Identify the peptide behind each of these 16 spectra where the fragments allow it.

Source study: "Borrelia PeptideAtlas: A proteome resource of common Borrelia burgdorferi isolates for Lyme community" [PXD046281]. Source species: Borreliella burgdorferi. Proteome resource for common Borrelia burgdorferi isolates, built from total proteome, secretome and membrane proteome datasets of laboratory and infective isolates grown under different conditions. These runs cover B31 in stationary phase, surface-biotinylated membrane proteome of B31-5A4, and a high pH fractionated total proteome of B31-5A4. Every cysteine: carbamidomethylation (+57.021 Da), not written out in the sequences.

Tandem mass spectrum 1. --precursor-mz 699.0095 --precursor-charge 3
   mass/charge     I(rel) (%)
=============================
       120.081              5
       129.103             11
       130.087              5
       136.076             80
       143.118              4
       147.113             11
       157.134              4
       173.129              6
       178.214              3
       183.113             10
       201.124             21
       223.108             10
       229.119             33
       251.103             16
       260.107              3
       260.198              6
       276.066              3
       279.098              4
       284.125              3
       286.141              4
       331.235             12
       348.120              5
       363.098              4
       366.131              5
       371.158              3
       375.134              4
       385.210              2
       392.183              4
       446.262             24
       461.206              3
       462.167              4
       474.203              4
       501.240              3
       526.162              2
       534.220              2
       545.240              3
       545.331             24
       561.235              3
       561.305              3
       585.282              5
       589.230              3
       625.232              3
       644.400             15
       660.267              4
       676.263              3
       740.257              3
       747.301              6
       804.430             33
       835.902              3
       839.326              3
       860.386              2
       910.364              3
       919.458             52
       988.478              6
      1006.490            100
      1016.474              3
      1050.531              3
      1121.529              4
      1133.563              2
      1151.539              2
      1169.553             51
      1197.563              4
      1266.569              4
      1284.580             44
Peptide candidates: no peptide assigned

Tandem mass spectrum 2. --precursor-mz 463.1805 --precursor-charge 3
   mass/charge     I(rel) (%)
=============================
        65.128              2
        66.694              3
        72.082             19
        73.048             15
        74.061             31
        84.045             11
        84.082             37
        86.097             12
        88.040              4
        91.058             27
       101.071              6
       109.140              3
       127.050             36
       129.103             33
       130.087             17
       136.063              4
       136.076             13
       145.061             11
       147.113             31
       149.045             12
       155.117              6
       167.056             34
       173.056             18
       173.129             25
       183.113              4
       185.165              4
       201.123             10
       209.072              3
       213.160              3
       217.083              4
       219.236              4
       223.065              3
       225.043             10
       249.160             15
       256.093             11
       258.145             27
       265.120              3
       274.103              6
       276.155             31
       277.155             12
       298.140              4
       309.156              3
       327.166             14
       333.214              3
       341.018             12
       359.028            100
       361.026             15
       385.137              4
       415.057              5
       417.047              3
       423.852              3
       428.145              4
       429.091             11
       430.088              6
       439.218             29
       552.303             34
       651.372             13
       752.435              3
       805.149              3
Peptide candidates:
- T[+79.9663]T[+79.9663]YYFIYEK: long shot
- TT[+79.9663]YY[+79.9663]FIYEK: long shot
- T[+79.9663]TYY[+79.9663]FIYEK: long shot
- TT[+79.9663]Y[+79.9663]YFIYEK: long shot
Localization is not certain.
Assignments (top candidate):
ion	m/z
y1++	74.061
imm E-H2O	84.045
imm K-NH3	84.082
imm L/I	86.097
y1-H2O	129.103
y1-NH3	130.087
imm Y	136.076
y1	147.113
y2-H2O	258.145
y2	276.155
y2 M+1	277.155
y3	439.218
y4	552.303

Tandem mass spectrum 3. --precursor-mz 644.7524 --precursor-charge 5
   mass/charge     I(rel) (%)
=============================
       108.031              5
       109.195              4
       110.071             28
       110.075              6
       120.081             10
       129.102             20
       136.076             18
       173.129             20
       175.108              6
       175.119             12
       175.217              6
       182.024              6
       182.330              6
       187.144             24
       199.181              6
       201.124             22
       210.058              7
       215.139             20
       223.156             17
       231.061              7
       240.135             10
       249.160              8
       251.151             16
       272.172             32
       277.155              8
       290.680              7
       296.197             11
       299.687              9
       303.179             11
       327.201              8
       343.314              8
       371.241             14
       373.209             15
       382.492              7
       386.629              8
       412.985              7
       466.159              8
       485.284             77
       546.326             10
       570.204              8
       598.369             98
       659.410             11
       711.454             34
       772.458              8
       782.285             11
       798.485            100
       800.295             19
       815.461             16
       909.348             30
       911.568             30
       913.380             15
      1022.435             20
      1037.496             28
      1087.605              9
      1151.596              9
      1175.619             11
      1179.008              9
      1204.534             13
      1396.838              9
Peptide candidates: unassigned

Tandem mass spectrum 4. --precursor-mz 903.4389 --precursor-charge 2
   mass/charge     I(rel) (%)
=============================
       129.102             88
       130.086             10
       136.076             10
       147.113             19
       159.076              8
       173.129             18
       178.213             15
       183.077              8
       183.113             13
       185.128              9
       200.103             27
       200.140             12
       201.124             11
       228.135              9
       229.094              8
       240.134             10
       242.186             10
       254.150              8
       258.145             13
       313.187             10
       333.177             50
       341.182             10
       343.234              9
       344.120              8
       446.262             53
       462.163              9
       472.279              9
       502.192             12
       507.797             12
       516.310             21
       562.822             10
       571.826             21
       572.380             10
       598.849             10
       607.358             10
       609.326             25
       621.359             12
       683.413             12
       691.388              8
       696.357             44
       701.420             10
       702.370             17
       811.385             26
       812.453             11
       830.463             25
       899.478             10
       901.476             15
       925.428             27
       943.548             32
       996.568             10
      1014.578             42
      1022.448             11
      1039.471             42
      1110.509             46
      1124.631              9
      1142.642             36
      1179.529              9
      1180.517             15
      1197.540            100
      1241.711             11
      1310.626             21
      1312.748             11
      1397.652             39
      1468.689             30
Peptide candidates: unknown

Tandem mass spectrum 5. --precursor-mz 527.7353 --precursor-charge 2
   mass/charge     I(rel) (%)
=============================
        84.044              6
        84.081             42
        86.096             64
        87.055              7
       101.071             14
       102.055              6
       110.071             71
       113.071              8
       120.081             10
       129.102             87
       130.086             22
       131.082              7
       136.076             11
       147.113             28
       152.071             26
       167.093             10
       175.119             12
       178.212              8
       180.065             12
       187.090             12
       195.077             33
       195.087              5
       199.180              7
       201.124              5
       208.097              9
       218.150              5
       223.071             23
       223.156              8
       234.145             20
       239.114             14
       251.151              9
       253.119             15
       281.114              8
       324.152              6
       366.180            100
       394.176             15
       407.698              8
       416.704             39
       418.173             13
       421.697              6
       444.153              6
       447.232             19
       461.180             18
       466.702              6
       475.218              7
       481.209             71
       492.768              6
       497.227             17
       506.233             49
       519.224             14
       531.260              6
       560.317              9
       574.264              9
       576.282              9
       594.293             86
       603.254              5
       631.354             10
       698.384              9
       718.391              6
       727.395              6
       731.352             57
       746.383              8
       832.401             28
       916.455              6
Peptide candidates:
- VIT[+79.9663]SLS[+79.9663]FK: likely
- VITS[+79.9663]LS[+79.9663]FK: long shot
- VIT[+79.9663]S[+79.9663]LSFK: long shot
Localization is not certain.
Assignments (top candidate):
ion	m/z
imm K-NH3	84.081
imm L/I	86.096
imm F	120.081
y1-H2O	129.102
y1-NH3	130.086
y1	147.113
a3	366.180
b3	394.176
y3-NH3	444.153
y3	461.180
b4	481.209
prec-NH3++	519.224
y4	574.264
b5-H2O	576.282
b5	594.293

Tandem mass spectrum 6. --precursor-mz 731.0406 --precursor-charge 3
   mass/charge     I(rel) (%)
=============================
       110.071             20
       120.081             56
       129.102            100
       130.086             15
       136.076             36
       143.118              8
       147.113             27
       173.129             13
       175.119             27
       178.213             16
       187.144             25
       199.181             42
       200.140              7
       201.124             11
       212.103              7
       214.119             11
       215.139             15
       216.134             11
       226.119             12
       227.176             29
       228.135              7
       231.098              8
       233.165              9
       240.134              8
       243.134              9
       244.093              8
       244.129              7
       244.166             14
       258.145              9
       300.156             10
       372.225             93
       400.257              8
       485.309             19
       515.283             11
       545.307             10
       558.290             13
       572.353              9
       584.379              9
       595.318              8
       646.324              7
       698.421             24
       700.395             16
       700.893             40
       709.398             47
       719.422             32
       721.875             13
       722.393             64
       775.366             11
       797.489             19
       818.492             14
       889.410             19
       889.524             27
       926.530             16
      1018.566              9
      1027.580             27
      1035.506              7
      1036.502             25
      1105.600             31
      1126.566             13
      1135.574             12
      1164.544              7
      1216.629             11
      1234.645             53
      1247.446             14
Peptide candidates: no peptide assigned

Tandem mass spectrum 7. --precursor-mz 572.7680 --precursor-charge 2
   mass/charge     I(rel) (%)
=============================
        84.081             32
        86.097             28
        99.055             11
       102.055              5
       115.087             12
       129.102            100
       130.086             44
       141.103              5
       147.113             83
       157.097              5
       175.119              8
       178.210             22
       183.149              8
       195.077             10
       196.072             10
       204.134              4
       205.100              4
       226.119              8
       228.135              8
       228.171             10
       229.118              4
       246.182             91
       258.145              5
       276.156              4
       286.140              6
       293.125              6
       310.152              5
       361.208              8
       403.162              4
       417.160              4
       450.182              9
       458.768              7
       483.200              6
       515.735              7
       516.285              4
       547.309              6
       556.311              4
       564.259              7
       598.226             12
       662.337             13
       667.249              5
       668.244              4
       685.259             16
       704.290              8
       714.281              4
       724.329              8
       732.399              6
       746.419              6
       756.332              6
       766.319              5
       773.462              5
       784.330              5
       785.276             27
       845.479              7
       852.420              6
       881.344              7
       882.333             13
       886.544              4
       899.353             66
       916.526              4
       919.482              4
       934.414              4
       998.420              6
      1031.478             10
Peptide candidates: none found

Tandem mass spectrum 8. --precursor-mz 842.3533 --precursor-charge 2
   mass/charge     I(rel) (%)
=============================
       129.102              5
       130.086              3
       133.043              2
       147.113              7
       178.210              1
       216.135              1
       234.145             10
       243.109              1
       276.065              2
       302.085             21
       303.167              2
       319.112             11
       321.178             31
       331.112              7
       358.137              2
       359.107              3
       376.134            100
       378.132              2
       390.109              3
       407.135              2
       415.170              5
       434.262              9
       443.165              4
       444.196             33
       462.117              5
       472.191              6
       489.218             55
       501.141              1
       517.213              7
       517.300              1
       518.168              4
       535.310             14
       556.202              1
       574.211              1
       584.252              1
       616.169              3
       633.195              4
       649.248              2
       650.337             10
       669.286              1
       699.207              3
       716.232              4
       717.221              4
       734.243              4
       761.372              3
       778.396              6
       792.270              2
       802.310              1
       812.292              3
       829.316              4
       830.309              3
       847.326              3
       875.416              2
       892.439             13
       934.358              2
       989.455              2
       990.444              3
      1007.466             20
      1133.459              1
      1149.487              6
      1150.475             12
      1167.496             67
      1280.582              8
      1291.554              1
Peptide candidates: unknown

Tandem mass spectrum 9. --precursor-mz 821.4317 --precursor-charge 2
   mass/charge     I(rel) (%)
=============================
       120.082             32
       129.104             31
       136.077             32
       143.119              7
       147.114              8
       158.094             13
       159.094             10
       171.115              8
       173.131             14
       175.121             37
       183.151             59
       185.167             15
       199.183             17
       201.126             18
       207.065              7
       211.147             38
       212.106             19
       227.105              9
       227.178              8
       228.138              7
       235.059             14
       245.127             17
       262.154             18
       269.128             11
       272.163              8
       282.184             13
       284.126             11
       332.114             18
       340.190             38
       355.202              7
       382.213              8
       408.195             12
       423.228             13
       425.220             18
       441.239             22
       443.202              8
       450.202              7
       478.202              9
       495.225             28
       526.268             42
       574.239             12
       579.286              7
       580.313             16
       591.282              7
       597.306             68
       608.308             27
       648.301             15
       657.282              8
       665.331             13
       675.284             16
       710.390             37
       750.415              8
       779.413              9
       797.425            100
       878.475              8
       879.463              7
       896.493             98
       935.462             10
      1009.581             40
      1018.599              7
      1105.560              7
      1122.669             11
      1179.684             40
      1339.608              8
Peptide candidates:
- GPNIGLIVS[+79.9663]LATYSR picked at isotope +1: near certain
Elemental formula: C70H118N19O24P | Stretches of unproven order: G1-N3, G5-S9
Assignments:
ion	m/z
imm Y	136.077
y1-NH3	158.094
y1	175.121
y2-NH3	245.127
y2	262.154
b3	269.128
b4	382.213
y3-NH3	408.195
y3	425.220
y4	526.268
y5	597.306
y6	710.390
y7-H3PO4	779.413

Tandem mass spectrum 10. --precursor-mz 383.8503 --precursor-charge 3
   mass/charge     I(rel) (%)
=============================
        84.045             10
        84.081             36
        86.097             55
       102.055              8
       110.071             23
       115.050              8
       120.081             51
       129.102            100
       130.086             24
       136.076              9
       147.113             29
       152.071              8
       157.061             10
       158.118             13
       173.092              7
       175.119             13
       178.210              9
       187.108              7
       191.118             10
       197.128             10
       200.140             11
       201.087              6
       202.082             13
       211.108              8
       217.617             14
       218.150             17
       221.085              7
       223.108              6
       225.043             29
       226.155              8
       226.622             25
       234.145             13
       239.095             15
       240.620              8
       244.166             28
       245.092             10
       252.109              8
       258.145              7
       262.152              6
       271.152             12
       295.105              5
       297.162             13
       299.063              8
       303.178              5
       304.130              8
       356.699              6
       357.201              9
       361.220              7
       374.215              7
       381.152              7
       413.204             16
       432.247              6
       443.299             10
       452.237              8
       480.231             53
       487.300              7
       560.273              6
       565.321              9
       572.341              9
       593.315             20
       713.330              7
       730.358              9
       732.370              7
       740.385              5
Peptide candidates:
- KAT[+79.9663]VN[+0.9840]KIS[+79.9663]K: very likely
- KAT[+79.9663]VNKIS[+79.9663]K picked at isotope +1: long shot
The extra dalton could be deamidation or an isotope peak.
Elemental formula: C43H82N12O20P2 | Error: +4.1 ppm | Stretches of unproven order: K1-A2, N5-S8
Assignments (top candidate):
ion	m/z
imm K-NH3	84.081
imm L/I	86.097
y1-H2O	129.102
y1-NH3	130.086
y1	147.113
b2	200.140
b4++	240.620
b3	381.152
b4	480.231
y5-H3PO4	572.341

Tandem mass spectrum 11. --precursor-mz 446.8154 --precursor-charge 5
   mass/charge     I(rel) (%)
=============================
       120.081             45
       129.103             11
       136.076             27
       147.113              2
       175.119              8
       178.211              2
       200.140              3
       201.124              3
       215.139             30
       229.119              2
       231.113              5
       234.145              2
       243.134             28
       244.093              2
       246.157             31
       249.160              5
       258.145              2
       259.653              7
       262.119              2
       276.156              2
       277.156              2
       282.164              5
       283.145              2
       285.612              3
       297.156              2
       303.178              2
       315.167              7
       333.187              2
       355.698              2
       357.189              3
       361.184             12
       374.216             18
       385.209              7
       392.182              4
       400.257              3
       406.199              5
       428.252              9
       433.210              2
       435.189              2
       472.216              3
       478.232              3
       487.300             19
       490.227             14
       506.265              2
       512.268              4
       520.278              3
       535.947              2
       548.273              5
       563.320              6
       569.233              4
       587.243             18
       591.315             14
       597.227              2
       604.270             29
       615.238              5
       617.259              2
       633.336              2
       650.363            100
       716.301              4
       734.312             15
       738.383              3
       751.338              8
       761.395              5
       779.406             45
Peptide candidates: unassigned

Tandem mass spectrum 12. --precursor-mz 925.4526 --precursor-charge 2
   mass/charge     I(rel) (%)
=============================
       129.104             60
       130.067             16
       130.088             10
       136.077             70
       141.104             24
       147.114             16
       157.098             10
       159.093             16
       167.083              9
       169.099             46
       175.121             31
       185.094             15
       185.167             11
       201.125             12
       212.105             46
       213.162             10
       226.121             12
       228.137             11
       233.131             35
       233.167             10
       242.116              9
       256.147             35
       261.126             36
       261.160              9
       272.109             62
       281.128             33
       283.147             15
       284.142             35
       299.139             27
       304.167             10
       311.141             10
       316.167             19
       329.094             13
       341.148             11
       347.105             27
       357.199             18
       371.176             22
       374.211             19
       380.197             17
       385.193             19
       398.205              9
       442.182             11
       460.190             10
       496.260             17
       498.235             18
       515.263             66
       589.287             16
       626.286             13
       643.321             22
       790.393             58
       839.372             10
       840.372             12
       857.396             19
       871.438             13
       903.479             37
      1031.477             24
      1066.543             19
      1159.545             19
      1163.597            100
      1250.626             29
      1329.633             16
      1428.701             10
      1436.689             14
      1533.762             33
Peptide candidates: unidentified

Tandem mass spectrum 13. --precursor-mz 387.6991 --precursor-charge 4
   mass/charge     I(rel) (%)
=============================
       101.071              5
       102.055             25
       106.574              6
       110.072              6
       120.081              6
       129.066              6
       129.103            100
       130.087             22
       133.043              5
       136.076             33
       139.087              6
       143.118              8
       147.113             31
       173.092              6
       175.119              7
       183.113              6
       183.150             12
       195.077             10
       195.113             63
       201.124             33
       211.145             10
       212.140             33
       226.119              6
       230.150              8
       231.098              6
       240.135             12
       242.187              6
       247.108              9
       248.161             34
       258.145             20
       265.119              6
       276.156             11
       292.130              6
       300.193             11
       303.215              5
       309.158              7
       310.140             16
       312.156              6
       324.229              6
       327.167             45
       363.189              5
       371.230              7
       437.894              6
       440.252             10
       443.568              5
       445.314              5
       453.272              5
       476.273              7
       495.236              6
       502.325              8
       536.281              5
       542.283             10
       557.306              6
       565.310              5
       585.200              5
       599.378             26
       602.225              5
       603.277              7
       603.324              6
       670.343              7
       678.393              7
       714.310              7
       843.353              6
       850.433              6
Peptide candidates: no confident match

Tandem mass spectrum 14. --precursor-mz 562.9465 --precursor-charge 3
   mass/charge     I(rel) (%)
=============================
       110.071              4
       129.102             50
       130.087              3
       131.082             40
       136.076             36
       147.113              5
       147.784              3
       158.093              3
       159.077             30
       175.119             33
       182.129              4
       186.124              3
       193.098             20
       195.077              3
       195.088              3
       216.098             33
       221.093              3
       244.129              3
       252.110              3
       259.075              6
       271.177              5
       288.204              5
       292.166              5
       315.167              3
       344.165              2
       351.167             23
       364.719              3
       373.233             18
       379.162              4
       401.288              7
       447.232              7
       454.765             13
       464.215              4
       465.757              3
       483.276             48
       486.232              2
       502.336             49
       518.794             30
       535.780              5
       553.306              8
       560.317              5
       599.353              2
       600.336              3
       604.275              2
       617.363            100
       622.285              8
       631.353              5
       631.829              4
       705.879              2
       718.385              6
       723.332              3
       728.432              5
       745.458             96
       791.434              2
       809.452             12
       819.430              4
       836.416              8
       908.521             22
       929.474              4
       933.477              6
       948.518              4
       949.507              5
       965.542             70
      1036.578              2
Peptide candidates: not identified

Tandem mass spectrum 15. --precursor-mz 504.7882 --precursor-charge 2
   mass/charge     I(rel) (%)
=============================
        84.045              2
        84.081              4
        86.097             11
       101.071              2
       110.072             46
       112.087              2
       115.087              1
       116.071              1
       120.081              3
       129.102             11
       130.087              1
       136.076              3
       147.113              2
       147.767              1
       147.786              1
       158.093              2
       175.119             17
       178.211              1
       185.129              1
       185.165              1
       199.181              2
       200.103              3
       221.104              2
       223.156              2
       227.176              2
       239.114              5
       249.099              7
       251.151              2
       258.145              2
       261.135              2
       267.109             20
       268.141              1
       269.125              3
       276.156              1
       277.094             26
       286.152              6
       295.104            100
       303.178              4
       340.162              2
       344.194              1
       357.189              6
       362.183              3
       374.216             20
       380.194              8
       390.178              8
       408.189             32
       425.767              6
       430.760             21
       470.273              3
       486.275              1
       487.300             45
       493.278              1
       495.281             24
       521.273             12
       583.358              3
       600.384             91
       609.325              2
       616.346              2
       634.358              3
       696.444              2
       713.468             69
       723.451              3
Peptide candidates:
- IIT[+79.9663]LIAQR picked at isotope +1: near certain
Elemental formula: C42H79N12O14P | Stretches of unproven order: none
Assignments:
ion	m/z
imm Q-NH3	84.045
imm L/I	86.097
imm Q	101.071
imm R-NH3	112.087
y1-NH3	158.093
y1	175.119
IA internal	185.129
a2	199.181
AQ internal	200.103
b2	227.176
IT[+79.9663]-CO internal	267.109
IT[+79.9663]-H2O internal	277.094
y2-NH3	286.152
IT[+79.9663] internal	295.104
y2	303.178
y3-NH3	357.189
y3	374.216
a3	380.194
b3-H2O	390.178
b3	408.189
y4-NH3	470.273
y4	487.300
a4	493.278
prec-H2O++	495.281
b4	521.273
y5-NH3	583.358
y5	600.384
b5-H2O	616.346
b5	634.358

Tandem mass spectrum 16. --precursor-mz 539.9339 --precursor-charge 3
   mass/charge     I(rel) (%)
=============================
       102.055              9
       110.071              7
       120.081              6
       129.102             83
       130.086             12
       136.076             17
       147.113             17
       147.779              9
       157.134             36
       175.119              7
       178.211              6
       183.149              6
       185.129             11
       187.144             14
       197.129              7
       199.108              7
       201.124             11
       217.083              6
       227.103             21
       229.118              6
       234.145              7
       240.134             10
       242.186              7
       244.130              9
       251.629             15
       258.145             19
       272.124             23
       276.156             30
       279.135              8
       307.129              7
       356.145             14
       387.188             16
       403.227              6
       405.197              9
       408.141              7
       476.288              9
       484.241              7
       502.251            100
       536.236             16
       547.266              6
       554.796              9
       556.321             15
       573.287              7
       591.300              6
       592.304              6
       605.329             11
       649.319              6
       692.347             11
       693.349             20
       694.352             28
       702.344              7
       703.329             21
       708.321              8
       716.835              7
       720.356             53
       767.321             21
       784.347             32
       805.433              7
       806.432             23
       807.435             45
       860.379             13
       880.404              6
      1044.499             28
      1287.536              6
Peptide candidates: no confident match